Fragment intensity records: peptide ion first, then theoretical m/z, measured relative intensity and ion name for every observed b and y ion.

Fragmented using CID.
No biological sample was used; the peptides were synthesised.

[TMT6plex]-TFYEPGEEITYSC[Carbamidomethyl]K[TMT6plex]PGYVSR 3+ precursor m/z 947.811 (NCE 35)
	Masse 331.218 Int. 4 = b1
	Masse 478.286 Int. 6 = b2
	Masse 518.311 Int. 3 = y7++
	Masse 524.283 Int. 4 = y4
	Masse 581.304 Int. 3 = y5
	Masse 598.326 Int. 2 = y8++
	Masse 641.350 Int. 15 = b3
	Masse 641.842 Int. 9 = y9++
	Masse 678.357 Int. 28 = y6
	Masse 723.374 Int. 7 = y10++
	Masse 770.392 Int. 64 = b4
	Masse 773.898 Int. 9 = y11++
	Masse 830.440 Int. 21 = y12++
	Masse 867.445 Int. 2 = b5
	Masse 894.961 Int. 16 = y13++
	Masse 924.466 Int. 4 = b6
	Masse 959.483 Int. 1 = y14++
	Masse 987.993 Int. 5 = y15++
	Masse 1035.615 Int. 5 = y7
	Masse 1036.520 Int. 100 = y16++
	Masse 1053.509 Int. 9 = b7
	Masse 1082.537 Int. 32 = b14++
	Masse 1101.041 Int. 5 = y17++
	Masse 1159.574 Int. 2 = b16++
	Masse 1182.552 Int. 30 = b8
	Masse 1195.646 Int. 7 = y8
	Masse 1241.106 Int. 3 = b17++
	Masse 1256.107 Int. 19 = y19++
	Masse 1282.677 Int. 14 = y9
	Masse 1290.640 Int. 7 = b18++
	Masse 1295.636 Int. 5 = b9
	Masse 1334.156 Int. 12 = b19++
	Masse 1396.683 Int. 4 = b10
	Masse 1445.741 Int. 7 = y10
	Masse 1546.789 Int. 5 = y11
	Masse 1559.747 Int. 1 = b11

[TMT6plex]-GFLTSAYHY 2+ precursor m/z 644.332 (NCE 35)
	Masse 319.140 Int. 22 = y2
	Masse 434.260 Int. 2 = b2
	Masse 482.203 Int. 5 = y3
	Masse 547.344 Int. 4 = b3
	Masse 553.241 Int. 46 = y4
	Masse 648.392 Int. 2 = b4
	Masse 735.424 Int. 6 = b5
	Masse 741.320 Int. 2 = y6
	Masse 806.461 Int. 35 = b6
	Masse 969.524 Int. 100 = b7

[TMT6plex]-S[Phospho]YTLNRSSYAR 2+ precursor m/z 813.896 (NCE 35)
	Masse 370.196 Int. 1 = y6++
	Masse 397.169 Int. 11 = b1
	Masse 409.219 Int. 6 = y3
	Masse 427.217 Int. 3 = y7++
	Masse 496.251 Int. 8 = y4
	Masse 560.232 Int. 2 = b2
	Masse 566.273 Int. 2 = b7++
	Masse 583.283 Int. 16 = y5
	Masse 615.815 Int. 19 = y10++
	Masse 661.280 Int. 4 = b3
	Masse 691.321 Int. 3 = b9++
	Masse 726.840 Int. 5 = b10++
	Masse 739.385 Int. 17 = y6
	Masse 774.364 Int. 100 = b4
	Masse 853.427 Int. 8 = y7
	Masse 888.407 Int. 8 = b5
	Masse 966.512 Int. 14 = y8
	Masse 1044.508 Int. 2 = b6
	Masse 1067.559 Int. 10 = y9
	Masse 1131.540 Int. 2 = b7
	Masse 1218.572 Int. 2 = b8
	Masse 1230.623 Int. 17 = y10
	Masse 1381.635 Int. 4 = b9
	Masse 1452.672 Int. 14 = b10

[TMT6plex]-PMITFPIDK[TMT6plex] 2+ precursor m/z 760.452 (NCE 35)
	Masse 376.276 Int. 80 = y1
	Masse 458.263 Int. 43 = b2
	Masse 491.303 Int. 13 = y2
	Masse 571.348 Int. 48 = b3
	Masse 604.387 Int. 4 = y3
	Masse 672.395 Int. 44 = b4
	Masse 701.440 Int. 100 = y4
	Masse 819.464 Int. 52 = b5
	Masse 848.508 Int. 36 = y5
	Masse 916.516 Int. 3 = b6
	Masse 949.556 Int. 63 = y6
	Masse 1029.600 Int. 8 = b7
	Masse 1062.640 Int. 17 = y7
	Masse 1144.627 Int. 69 = b8
	Masse 1193.680 Int. 6 = y8

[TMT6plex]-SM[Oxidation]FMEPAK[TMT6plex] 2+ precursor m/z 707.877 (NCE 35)
	Masse 317.202 Int. 8 = b1
	Masse 376.276 Int. 21 = y1
	Masse 447.313 Int. 3 = y2
	Masse 464.238 Int. 5 = b2
	Masse 544.366 Int. 100 = y3
	Masse 611.306 Int. 8 = b3
	Masse 673.408 Int. 14 = y4
	Masse 742.347 Int. 10 = b4
	Masse 804.449 Int. 16 = y5
	Masse 871.389 Int. 50 = b5
	Masse 951.517 Int. 15 = y6
	Masse 968.442 Int. 1 = b6
	Masse 1039.479 Int. 7 = b7
	Masse 1098.552 Int. 3 = y7

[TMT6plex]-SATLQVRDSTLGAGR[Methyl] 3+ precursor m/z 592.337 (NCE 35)
	Masse 189.135 Int. 8 = y1
	Masse 244.153 Int. 1 = y5++
	Masse 246.156 Int. 2 = y2
	Masse 317.193 Int. 9 = y3
	Masse 374.215 Int. 22 = y4
	Masse 388.239 Int. 8 = b2
	Masse 473.757 Int. 6 = y9++
	Masse 487.299 Int. 19 = y5
	Masse 489.287 Int. 28 = b3
	Masse 493.303 Int. 23 = b7++
	Masse 523.291 Int. 10 = y10++
	Masse 550.817 Int. 57 = b8++
	Masse 587.320 Int. 2 = y11++
	Masse 602.371 Int. 23 = b4
	Masse 643.862 Int. 8 = y12++
	Masse 644.857 Int. 17 = b10++
	Masse 675.378 Int. 57 = y7
	Masse 694.386 Int. 8 = y13++
	Masse 701.399 Int. 27 = b11++
	Masse 729.905 Int. 58 = y14++
	Masse 730.430 Int. 82 = b5
	Masse 765.428 Int. 64 = b13++
	Masse 790.405 Int. 40 = y8
	Masse 793.939 Int. 100 = b14++
	Masse 829.498 Int. 15 = b6
	Masse 946.506 Int. 2 = y9
	Masse 985.599 Int. 2 = b7

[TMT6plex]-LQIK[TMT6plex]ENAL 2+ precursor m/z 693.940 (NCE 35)
	Masse 343.254 Int. 18 = b1
	Masse 471.313 Int. 43 = b2
	Masse 522.816 Int. 1 = y7++
	Masse 535.852 Int. 29 = b5++
	Masse 584.397 Int. 16 = b3
	Masse 592.874 Int. 100 = b6++
	Masse 628.392 Int. 95 = b7++
	Masse 803.482 Int. 22 = y5
	Masse 916.567 Int. 17 = y6
	Masse 941.655 Int. 2 = b4
	Masse 1044.625 Int. 23 = y7
	Masse 1070.697 Int. 2 = b5

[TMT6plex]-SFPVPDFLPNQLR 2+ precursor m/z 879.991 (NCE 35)
	Masse 288.203 Int. 1 = y2
	Masse 317.202 Int. 22 = b1
	Masse 416.262 Int. 1 = y3
	Masse 464.271 Int. 57 = b2
	Masse 550.298 Int. 2 = y9++
	Masse 561.323 Int. 9 = b3
	Masse 627.357 Int. 27 = y5
	Masse 660.392 Int. 61 = b4
	Masse 740.441 Int. 8 = y6
	Masse 757.445 Int. 1 = b5
	Masse 872.472 Int. 38 = b6
	Masse 887.510 Int. 100 = y7
	Masse 1002.537 Int. 4 = y8
	Masse 1019.540 Int. 12 = b7
	Masse 1099.589 Int. 86 = y9
	Masse 1132.624 Int. 31 = b8
	Masse 1198.658 Int. 7 = y10
	Masse 1295.711 Int. 100 = y11
	Masse 1343.720 Int. 2 = b10
	Masse 1442.779 Int. 17 = y12
	Masse 1471.778 Int. 2 = b11
	Masse 1584.862 Int. 6 = b12

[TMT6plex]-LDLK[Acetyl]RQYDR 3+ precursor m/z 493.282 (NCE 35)
	Masse 175.119 Int. 21 = y1
	Masse 290.146 Int. 3 = y2
	Masse 343.254 Int. 6 = b1
	Masse 369.188 Int. 2 = y5++
	Masse 371.239 Int. 1 = b4++
	Masse 453.209 Int. 9 = y3
	Masse 454.241 Int. 4 = y6++
	Masse 458.281 Int. 100 = b2
	Masse 513.319 Int. 11 = b6++
	Masse 568.296 Int. 6 = y8++
	Masse 571.365 Int. 9 = b3
	Masse 581.268 Int. 23 = y4
	Masse 594.851 Int. 6 = b7++
	Masse 652.364 Int. 86 = b8++
	Masse 741.471 Int. 7 = b4

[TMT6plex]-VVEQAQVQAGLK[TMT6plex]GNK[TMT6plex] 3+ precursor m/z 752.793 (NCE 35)
	Masse 329.239 Int. 43 = b1
	Masse 376.276 Int. 18 = y1
	Masse 428.307 Int. 37 = b2
	Masse 452.803 Int. 22 = y4++
	Masse 490.319 Int. 10 = y2
	Masse 509.345 Int. 18 = y5++
	Masse 537.855 Int. 65 = y6++
	Masse 547.340 Int. 75 = y3
	Masse 557.350 Int. 59 = b3
	Masse 573.374 Int. 65 = y7++
	Masse 637.403 Int. 57 = y8++
	Masse 685.408 Int. 59 = b4
	Masse 686.937 Int. 69 = y9++
	Masse 756.445 Int. 31 = b5
	Masse 786.485 Int. 31 = y11++
	Masse 850.515 Int. 39 = y12++
	Masse 855.519 Int. 59 = b12++
	Masse 884.504 Int. 78 = b6
	Masse 904.598 Int. 35 = y4
	Masse 915.036 Int. 41 = y13++
	Masse 941.052 Int. 47 = b14++
	Masse 964.570 Int. 100 = y14++
	Masse 983.572 Int. 37 = b7
	Masse 1017.682 Int. 8 = y5
	Masse 1074.703 Int. 47 = y6
	Masse 1111.631 Int. 20 = b8
	Masse 1145.741 Int. 33 = y7
	Masse 1182.668 Int. 16 = b9
	Masse 1239.689 Int. 8 = b10
	Masse 1273.799 Int. 20 = y8
	Masse 1352.774 Int. 8 = b11
	Masse 1372.868 Int. 8 = y9
	Masse 1500.926 Int. 2 = y10
	Masse 1571.963 Int. 2 = y11

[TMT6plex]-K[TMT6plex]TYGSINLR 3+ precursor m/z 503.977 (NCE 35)
	Masse 175.119 Int. 7 = y1
	Masse 288.203 Int. 2 = y2
	Masse 294.218 Int. 8 = b1++
	Masse 344.742 Int. 9 = b2++
	Masse 402.246 Int. 1 = y3
	Masse 426.273 Int. 11 = b3++
	Masse 454.784 Int. 7 = b4++
	Masse 515.330 Int. 2 = y4
	Masse 554.842 Int. 25 = b6++
	Masse 587.428 Int. 1 = b1
	Masse 602.362 Int. 5 = y5
	Masse 611.863 Int. 100 = b7++
	Masse 659.383 Int. 16 = y6
	Masse 668.405 Int. 20 = b8++
	Masse 822.447 Int. 5 = y7
	Masse 923.495 Int. 7 = y8